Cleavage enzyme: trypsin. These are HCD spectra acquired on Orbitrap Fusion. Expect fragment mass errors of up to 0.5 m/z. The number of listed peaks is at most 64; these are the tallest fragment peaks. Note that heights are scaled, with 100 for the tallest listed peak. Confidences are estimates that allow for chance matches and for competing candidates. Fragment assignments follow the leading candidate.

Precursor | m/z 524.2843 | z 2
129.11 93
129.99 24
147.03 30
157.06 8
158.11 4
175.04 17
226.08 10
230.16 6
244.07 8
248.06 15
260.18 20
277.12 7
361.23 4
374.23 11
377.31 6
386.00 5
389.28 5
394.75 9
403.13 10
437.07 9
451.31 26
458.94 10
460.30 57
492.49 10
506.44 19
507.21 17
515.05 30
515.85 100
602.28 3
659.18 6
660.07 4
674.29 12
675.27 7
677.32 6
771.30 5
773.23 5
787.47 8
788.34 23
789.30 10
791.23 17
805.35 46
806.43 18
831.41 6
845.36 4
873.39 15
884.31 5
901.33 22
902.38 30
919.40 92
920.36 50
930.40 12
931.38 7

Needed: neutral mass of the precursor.
1046.554 Da; that is (m/z − 1.00728) times 2.

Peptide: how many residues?
Residues: 8.

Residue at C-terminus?
Lysine, symbol K.

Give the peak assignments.
147.03 y1 +K, 260.18 y2 +L, 389.28 y3 +E, 674.29 y5 +ER, 805.35 y6 +M, 403.13 y6++, 919.40 y7 +N, 460.30 y7++, 374.23 b3 +KNM, 659.18 b5 +ER, 788.34 b6 +E, 901.33 b7 +L, 129.11 y1-H2O, 902.38 y7-NH3, 226.08 b2-NH3, 771.30 b6-NH3, 884.31 b7-NH3, 873.39 a7, 451.31 b7++ or y7-H2O++, 515.05 precursor-H2O++, 789.30 b6 isotope, 806.43 y6 isotope, 920.36 y7 isotope

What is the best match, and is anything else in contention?
KNMERELK
Conf.: confident

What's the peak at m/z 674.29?
m/z 674.29 is y5: the last 5 residues (ERELK), charge 1+.